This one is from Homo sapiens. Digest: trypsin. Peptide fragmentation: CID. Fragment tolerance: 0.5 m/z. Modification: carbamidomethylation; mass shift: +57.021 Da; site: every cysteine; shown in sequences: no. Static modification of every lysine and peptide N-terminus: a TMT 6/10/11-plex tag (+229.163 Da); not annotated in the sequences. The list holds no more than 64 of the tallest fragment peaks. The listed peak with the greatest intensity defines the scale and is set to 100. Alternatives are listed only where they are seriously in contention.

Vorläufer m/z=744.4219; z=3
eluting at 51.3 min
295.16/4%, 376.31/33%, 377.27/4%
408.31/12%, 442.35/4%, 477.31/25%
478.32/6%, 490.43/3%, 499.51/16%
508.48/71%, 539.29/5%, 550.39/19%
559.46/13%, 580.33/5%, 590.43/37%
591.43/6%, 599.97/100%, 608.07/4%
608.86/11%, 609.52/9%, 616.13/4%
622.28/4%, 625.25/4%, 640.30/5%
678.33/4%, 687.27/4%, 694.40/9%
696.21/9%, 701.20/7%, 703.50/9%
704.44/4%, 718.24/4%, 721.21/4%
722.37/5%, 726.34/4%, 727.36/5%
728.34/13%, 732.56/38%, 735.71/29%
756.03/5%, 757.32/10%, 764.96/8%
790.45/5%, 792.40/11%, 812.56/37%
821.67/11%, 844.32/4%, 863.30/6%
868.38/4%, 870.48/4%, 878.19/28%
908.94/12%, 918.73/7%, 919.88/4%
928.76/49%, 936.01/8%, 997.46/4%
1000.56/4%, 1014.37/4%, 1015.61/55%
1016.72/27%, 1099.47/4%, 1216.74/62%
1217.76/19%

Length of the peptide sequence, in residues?
17 residues in total.

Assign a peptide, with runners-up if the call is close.
AIEDVSGDTVPQSILTK
Confidence: 0.99
Alternative assignments: n/a

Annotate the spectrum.
b10-H2O 2+ = 599.97, y7 2+ or b8 2+ = 508.48, b10 = 1216.74, y7 = 1015.61, b16 2+ = 928.76, b14-H2O 2+ = 812.56, y3 = 590.43, y1 = 376.31, b15 2+ = 878.19, y7 13C = 1016.72, y2 = 477.31, b10 13C = 1217.76, b9-H2O 2+ = 550.39, b9 2+ = 559.46, b14 2+ = 821.67, b10 2+ or y9 2+ = 608.86, b5 = 757.32, y11 2+ = 694.40, y4 = 703.50, b13 2+ = 764.96, y6 = 918.73, y2 13C = 478.32, y3 13C = 591.43, b4-H2O = 640.30, y5 = 790.45, b13-H2O 2+ = 756.03, y4 13C = 704.44, y1 13C = 377.27, y6 13C = 919.88